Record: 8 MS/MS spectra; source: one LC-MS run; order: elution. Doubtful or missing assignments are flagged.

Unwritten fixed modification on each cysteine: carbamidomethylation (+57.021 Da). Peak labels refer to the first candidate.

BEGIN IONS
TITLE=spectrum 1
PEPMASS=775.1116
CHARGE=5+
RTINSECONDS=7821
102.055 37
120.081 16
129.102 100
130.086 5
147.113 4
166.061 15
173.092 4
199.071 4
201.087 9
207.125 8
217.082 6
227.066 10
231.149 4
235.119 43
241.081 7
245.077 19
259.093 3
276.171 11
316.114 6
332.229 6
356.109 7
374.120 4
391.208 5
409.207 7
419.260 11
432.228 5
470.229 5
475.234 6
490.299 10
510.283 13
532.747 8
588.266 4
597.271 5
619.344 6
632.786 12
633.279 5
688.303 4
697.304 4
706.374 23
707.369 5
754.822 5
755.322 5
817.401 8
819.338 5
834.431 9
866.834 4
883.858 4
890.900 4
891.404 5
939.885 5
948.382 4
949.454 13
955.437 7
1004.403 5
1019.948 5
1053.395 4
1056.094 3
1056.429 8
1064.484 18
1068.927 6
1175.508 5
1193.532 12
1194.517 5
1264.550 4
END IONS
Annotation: 147.11: y1 +K | 332.23: y3 +GK | 419.26: y4 +S | 490.30: y5 +A | 619.34: y6 +E | 706.37: y7 +S | 834.43: y8 +Q | 949.45: y9 +D | 475.23: y9 2+ | 1064.48: y10 +D | 532.75: y10 2+ | 1193.53: y11 +E | 597.27: y11 2+ | 1264.55: y12 +A | 632.79: y12 2+ | 697.30: y13 2+ +E | 754.82: y14 2+ +D | 819.34: y15 2+ +E | 883.86: y16 2+ +E | 948.38: y17 2+ +E | 276.17: b2 +FK | 510.28: b4 +PH | 470.23: b8 2+ | 1053.40: b17 2+ | 129.10: y1-H2O | 130.09: y1-NH3 | 817.40: y8-NH3 | 409.21: y8-NH3 2+ | 1175.51: y11-H2O | 588.27: y11-H2O 2+ | 688.30: y13-H2O 2+ | 939.89: b16-H3PO4 2+ | 1068.93: b18-H3PO4 2+ | 173.09: int(EA-CO) | 199.07: int(SE-H2O) | 201.09: int(EA) | 207.13: int(PH-CO) | 217.08: int(SE) | 227.07: int(ED-H2O) | 235.12: int(PH) | 241.08: int(EE-H2O) | 245.08: int(ED) | 259.09: int(EE) | 316.11: int(DEA) | 356.11: int(EDE-H2O) | 374.12: int(EDE) | 102.06: immonium E | 120.08: immonium F | 755.32: y14 2+ iso1
Sequences that fit:
1. FKPHPSNMMSKLS[Phospho]S[Phospho]EDEEEDEAEDDQSEASGKK | 35%
2. FKPHPSNMMS[Phospho]KLS[Phospho]SEDEEEDEAEDDQSEASGKK | 25%
3. FKPHPSNMMS[Phospho]KLSS[Phospho]EDEEEDEAEDDQSEASGKK | 25%
Source protein: Neuroguidin (NGDN, Q8NEJ9) | Measured neutral mass: 3870.522 Da

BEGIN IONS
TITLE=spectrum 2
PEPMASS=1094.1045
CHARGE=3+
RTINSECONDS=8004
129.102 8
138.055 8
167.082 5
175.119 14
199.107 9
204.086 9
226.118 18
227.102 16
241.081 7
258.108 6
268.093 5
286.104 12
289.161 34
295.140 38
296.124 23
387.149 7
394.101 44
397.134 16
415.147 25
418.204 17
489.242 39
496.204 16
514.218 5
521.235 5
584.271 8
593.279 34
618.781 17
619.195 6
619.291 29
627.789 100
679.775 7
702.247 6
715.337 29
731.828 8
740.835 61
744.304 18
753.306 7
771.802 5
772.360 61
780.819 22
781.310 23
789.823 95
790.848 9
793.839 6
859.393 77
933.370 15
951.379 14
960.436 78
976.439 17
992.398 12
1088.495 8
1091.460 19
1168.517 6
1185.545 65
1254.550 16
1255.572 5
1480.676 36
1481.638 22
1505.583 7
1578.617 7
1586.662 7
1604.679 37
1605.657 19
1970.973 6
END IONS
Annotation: 175.12: y1 +R | 289.16: y2 +N | 418.20: y3 +E | 489.24: y4 +A | 715.34: y6 +PE | 772.36: y7 +G | 859.39: y8 +S | 960.44: y9 +T | 1088.50: y10 +Q | 1185.55: y11 +P | 593.28: y11 2+ | 789.82: y14 2+ +PES[Phospho] | 1168.52: y11-NH3 | 584.27: y11-H2O 2+ | 627.79: y12-H3PO4 2+ | 1480.68: y14-H3PO4 | 740.84: y14-H3PO4 2+ | 780.82: y14-H2O 2+ | 781.31: y14-NH3 2+ | 286.10: b3-H3PO4 | 415.15: b4-H3PO4 | 514.22: b5-H3PO4 | 951.38: b9-H3PO4 | 753.31: b14-H3PO4 2+ | 1604.68: b15-H3PO4 | 199.11: int(PE-CO) | 226.12: int(PQ) | 227.10: int(PE) | 258.11: int(QE) | 387.15: int(QEE) | 394.10: int(PES[Phospho])
Sequences that fit:
1. S[Phospho]SEEVDGQHPAQEEVPES[Phospho]PQTSGPEAENR | 65%
2. SS[Phospho]EEVDGQHPAQEEVPES[Phospho]PQTSGPEAENR | 35%
Source protein: CapZ-interacting protein (RCSD1, Q6JBY9) | Measured neutral mass: 3279.292 Da

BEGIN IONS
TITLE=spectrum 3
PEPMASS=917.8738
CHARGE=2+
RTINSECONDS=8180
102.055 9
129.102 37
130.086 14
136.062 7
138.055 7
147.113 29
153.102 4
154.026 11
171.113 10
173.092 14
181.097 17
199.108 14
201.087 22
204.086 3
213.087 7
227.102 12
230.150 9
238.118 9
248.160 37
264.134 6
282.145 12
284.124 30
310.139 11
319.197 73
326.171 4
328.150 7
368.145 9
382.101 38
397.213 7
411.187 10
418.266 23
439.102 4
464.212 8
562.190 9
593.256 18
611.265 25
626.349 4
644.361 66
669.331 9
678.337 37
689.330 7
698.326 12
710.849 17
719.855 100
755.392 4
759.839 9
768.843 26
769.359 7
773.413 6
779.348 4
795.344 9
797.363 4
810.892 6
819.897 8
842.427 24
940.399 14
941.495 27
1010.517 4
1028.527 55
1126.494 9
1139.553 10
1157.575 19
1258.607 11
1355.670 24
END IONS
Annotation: 147.11: y1 +K | 248.16: y2 +T | 319.20: y3 +A | 418.27: y4 +V | 644.36: y6 +PE | 940.40: y8 +S[Phospho]E | 1126.49: y10 +SV | 201.09: b2 +AE | 382.10: b3 +T[Phospho] | 129.10: y1-H2O | 130.09: y1-NH3 | 230.15: y2-H2O | 626.35: y6-H2O | 755.39: y7-H2O | 842.43: y8-H3PO4 | 941.50: y9-H3PO4 | 1028.53: y10-H3PO4 | 1157.58: y11-H3PO4 | 1258.61: y12-H3PO4 | 1355.67: y13-H3PO4 | 678.34: y13-H3PO4 2+ | 768.84: y14-H3PO4 2+ | 284.12: b3-H3PO4 | 562.19: b5-H2O | 611.27: b6-H3PO4 | 797.36: b8-H3PO4 | 173.09: a2 | 171.11: int(VA) | 181.10: int(PT-H2O) | 199.11: int(PT) | 227.10: int(EP) | 310.14: int(PTE-H2O) | 326.17: int(PEV) | 328.15: int(PTE) | 102.06: immonium E
Sequences that fit:
1. AET[Phospho]PTESVS[Phospho]EPEVATK | 99%
Modified residues: phosphorylation on T3 and phosphorylation on S9 | Bond coverage: 9 of 15 | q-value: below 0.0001 | Source protein: DNA ligase 1 (LIG1, P18858) | Measured neutral mass: 1833.733 Da

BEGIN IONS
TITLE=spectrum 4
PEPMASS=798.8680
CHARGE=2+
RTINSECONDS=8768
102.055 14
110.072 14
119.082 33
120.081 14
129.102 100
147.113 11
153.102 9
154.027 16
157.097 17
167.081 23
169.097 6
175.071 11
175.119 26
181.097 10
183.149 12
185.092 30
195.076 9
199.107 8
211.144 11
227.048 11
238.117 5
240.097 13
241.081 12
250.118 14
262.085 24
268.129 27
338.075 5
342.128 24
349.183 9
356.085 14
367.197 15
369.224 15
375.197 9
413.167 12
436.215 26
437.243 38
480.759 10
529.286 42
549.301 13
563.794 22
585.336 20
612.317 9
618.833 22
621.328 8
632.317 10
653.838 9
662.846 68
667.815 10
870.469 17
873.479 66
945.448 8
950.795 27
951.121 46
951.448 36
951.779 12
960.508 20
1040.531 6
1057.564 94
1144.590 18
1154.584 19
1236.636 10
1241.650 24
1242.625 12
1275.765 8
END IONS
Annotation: 175.12: y1 +R | 349.18: y3 +SS | 436.22: y4 +S | 549.30: y5 +L | 873.48: y8 +PLN | 437.24: y8 2+ | 960.51: y9 +S | 480.76: y9 2+ | 1057.56: y10 +P | 529.29: y10 2+ | 1144.59: y11 +S | 1241.65: y12 +P | 621.33: y12 2+ | 175.07: b2 +SS | 356.09: b3 +T[Phospho] | 1040.53: y10-NH3 | 563.79: y11-H2O 2+ | 612.32: y12-H2O 2+ | 662.85: y13-H3PO4 2+ | 338.08: b3-H2O | 157.10: int(PS-CO) | 167.08: int(PS-H2O) | 183.15: int(PL-CO) | 185.09: int(PS) | 211.14: int(PL)
Sequences that fit:
1. SST[Phospho]PSPSPLNLSSSR | 98%
Modified residues: phosphorylation on T3 | Bond coverage: 10 of 14 | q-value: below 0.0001 | Source protein: Zinc finger E-box-binding homeobox 1 (ZEB1, P37275) | Measured neutral mass: 1595.721 Da

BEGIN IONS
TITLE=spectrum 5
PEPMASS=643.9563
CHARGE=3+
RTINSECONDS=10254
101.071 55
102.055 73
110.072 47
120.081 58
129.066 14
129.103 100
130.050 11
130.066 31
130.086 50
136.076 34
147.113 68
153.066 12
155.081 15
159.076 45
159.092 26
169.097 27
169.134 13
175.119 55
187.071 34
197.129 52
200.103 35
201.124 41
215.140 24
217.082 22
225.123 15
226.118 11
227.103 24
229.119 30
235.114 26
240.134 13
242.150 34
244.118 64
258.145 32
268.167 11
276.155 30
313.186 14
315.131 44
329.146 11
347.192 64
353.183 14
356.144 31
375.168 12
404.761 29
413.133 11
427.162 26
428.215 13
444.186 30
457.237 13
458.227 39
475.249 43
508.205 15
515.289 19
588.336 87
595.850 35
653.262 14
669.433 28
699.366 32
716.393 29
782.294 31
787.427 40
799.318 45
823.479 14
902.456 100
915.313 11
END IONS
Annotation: 147.11: y1 +K | 276.16: y2 +E | 347.19: y3 +A | 475.25: y4 +Q | 588.34: y5 +L | 716.39: y6 +Q | 787.43: y7 +A | 902.46: y8 +D | 915.31: b7 | 129.10: y1-H2O | 130.09: y1-NH3 | 258.15: y2-H2O | 130.07: y2-NH3 2+ | 457.24: y4-H2O | 458.23: y4-NH3 | 699.37: y6-NH3 | 375.17: b3-H2O | 101.07: a1 | 313.19: int(AQL) | 315.13: int(DAQ) | 329.15: int(QAE) | 356.14: int(PEE) | 428.22: int(IDAQ) | 102.06: immonium E | 136.08: immonium Y
Sequences that fit:
1. QYTS[Phospho]PEEIDAQLQAEK | 80%
2. QYT[Phospho]SPEEIDAQLQAEK | 15%
3. QY[Phospho]TSPEEIDAQLQAEK | 5%
Source protein: 28 kDa heat- and acid-stable phosphoprotein (PDAP1, Q13442) | Measured neutral mass: 1928.847 Da

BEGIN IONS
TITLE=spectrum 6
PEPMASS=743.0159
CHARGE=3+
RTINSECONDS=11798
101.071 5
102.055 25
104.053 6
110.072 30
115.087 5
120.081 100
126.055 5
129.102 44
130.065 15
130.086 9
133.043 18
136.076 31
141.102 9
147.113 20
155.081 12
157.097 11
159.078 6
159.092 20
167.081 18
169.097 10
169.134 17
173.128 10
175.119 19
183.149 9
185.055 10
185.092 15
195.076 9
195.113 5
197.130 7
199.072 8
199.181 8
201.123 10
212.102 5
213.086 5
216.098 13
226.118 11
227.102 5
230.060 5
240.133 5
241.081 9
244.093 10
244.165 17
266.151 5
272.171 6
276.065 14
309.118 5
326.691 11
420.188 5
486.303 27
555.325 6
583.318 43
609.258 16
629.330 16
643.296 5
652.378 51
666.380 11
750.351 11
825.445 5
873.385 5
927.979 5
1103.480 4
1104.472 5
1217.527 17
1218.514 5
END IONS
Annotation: 147.11: y1 +K | 486.30: y4 +PNK | 750.35: y6 +PS[Phospho] | 276.07: b2 +CD | 873.39: b7 | 1103.48: b9 +TE | 1217.53: b10 +N | 609.26: b10 2+ | 129.10: y1-H2O | 130.09: y1-NH3 | 555.33: y5-H3PO4 | 652.38: y6-H3PO4 | 326.69: y6-H3PO4 2+ | 133.04: a1 | 102.06: immonium E | 110.07: immonium H | 120.08: immonium F
Sequences that fit:
1. CDSLLHFTENLFPS[Phospho]PNKK | 90%
Modified residues: phosphorylation on S14 | Bond coverage: 7 of 17 | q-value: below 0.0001 | Source protein: N-acetyltransferase ESCO2 (ESCO2, Q56NI9) | Measured neutral mass: 2226.026 Da

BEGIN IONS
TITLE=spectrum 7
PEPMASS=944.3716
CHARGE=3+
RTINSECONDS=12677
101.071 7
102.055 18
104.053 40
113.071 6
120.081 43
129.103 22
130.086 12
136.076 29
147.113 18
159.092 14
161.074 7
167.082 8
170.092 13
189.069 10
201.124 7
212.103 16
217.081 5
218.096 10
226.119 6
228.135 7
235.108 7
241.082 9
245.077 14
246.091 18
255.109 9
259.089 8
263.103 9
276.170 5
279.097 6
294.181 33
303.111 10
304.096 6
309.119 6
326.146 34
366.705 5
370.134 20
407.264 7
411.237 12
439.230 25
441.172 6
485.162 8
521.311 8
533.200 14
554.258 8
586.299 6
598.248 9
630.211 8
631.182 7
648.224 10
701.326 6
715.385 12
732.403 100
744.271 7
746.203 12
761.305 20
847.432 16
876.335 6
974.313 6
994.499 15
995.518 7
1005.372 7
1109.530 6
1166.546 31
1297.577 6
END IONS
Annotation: 147.11: y1 +K | 294.18: y2 +F | 407.26: y3 +I | 521.31: y4 +N | 732.40: y6 +PN | 366.71: y6 2+ | 847.43: y7 +D | 994.50: y8 +F | 1109.53: y9 +D | 1166.55: y10 +G | 1297.58: y11 +M | 279.10: b2 +YD | 631.18: b5 +S[Phospho]GQ | 746.20: b6 +D | 974.31: b8 +LD | 129.10: y1-H2O | 130.09: y1-NH3 | 276.17: y2-H2O | 533.20: b5-H3PO4 | 648.22: b6-H3PO4 | 761.31: b7-H3PO4 | 876.34: b8-H3PO4 | 1005.37: b9-H3PO4 | 161.07: int(GM-CO) | 189.07: int(GM) | 212.10: int(PN) | 217.08: int(DE-CO) | 218.10: int(MN-CO) | 228.14: int(NI) | 235.11: int(DF-CO) | 245.08: int(DE) | 246.09: int(MN) | 263.10: int(DF) | 303.11: int(GMN) | 304.10: int(MGD) | 326.15: int(PNN) | 439.23: int(PNNI) | 441.17: int(DPNN) | 586.30: int(PNNIF) | 101.07: immonium Q | 102.06: immonium E | 104.05: immonium M | 120.08: immonium F | 136.08: immonium Y
Sequences that fit:
1. YDS[Phospho]GQDLDEEGMNMGDFDPNNIFK | 99%
Modified residues: phosphorylation on S3 | Bond coverage: 14 of 23 | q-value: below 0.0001 | Source protein: DnaJ homolog subfamily C member 7 (DNAJC7, Q99615) | Measured neutral mass: 2830.093 Da

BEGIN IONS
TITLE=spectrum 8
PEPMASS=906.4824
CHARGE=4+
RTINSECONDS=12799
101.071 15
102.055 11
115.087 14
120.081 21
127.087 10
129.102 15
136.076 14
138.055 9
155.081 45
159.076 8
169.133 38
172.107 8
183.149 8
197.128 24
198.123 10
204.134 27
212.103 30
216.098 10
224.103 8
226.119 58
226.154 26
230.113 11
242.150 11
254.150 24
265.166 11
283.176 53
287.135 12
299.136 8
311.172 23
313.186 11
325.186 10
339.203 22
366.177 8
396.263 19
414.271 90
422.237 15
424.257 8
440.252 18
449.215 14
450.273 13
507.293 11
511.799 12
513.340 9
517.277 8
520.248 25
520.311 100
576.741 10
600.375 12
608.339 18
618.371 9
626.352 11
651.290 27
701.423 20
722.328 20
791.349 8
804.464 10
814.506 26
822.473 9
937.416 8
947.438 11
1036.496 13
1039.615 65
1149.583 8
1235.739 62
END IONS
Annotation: 204.13: y2 +GK | 414.27: y4 +PL | 513.34: y5 +V | 600.38: y6 +S | 701.42: y7 +T | 814.51: y8 +L | 1039.62: y10 +PQ | 520.31: y10 2+ | 1235.74: y12 +PV | 618.37: y12 2+ | 129.10: y1-H2O | 396.26: y4-H2O | 511.80: y10-NH3 2+ | 155.08: b2-H2O | 299.14: b4-H2O | 212.10: int(GPG) | 226.12: int(GPA) | 242.15: int(ALG) | 254.15: int(PGV) | 287.14: int(QSA) | 311.17: int(GPGV) | 313.19: int(AQL) | 325.19: int(VPQ) | 339.20: int(PQL) | 422.24: int(PVPQ) | 440.25: int(PQLT) | 450.27: int(PGVPV) | 626.35: int(PQLTSV) | 101.07: immonium Q
Sequences that fit:
1. ATSGPAAMAS[Phospho]QVLTQSAQLALGPGVPVPQLTSVPLGK | 30%
2. AT[Phospho]SGPAAMASQVLTQSAQLALGPGVPVPQLTSVPLGK | 20%
3. ATS[Phospho]GPAAMASQVLTQSAQLALGPGVPVPQLTSVPLGK | 10%
Measured neutral mass: 3621.900 Da

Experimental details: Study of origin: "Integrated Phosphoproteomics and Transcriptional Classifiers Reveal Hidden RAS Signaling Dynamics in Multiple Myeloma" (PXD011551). Taxon: Homo sapiens. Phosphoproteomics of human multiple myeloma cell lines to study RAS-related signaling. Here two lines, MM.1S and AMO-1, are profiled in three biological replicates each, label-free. Sample details: health: multiple myeloma; strain: AMO-1; extract: phosphopeptide enrichment (Fe3+-IMAC). Digestion: trypsin. Fragmentation was carried out by HCD, with Q Exactive Plus as the instrument.